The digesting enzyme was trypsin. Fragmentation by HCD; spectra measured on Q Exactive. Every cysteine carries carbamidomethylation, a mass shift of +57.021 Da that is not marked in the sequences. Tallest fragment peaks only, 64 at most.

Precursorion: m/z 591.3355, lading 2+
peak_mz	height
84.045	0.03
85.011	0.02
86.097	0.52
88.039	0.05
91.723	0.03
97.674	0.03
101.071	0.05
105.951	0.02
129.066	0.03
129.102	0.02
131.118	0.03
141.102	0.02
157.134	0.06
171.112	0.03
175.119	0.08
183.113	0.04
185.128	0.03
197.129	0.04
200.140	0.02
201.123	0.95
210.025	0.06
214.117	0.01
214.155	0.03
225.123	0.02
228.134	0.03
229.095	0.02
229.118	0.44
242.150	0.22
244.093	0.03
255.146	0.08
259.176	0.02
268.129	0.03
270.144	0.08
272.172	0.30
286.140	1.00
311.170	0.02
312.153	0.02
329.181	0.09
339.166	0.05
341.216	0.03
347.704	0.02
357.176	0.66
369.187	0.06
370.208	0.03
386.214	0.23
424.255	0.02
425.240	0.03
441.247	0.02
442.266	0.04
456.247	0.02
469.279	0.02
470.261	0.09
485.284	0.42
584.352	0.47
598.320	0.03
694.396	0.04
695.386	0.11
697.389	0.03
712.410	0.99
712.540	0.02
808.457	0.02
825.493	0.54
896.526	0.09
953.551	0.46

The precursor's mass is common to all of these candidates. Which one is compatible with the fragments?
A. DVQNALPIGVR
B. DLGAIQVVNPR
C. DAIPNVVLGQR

B, DLGAIQVVNPR. Matched fragment ions of the b and y series: 1 for A, 15 for B and 1 for C.

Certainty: confident
Explained peaks: 84.045 (immonium Q-NH3); 86.097 (immonium L/I); 88.039 (a1); 101.071 (immonium Q); 129.066 (int. GA); 157.134 (int. AI-CO); 171.112 (int. LG); 175.119 (y1); 185.128 (int. AI); 200.140 (int. QV-CO); 201.123 (a2); 214.117 (int. VN); 214.155 (int. IQ-CO); 228.134 (int. QV); 229.118 (b2); 242.150 (int. IQ); 255.146 (y2-NH3); 268.129 (b3-H2O); 272.172 (y2); 286.140 (b3); 311.170 (int. VNP); 329.181 (a4); 339.166 (b4-H2O); 341.216 (int. IQV); 357.176 (b4); 369.187 (y3-NH3); 370.208 (int. GAIQ); 386.214 (y3); 441.247 (int. QVVN); 442.266 (a5); 470.261 (b5); 485.284 (y4); 584.352 (y5); 598.320 (b6); 695.386 (y6-NH3); 697.389 (b7); 712.410 (y6); 825.493 (y7); 896.526 (y8); 953.551 (y9)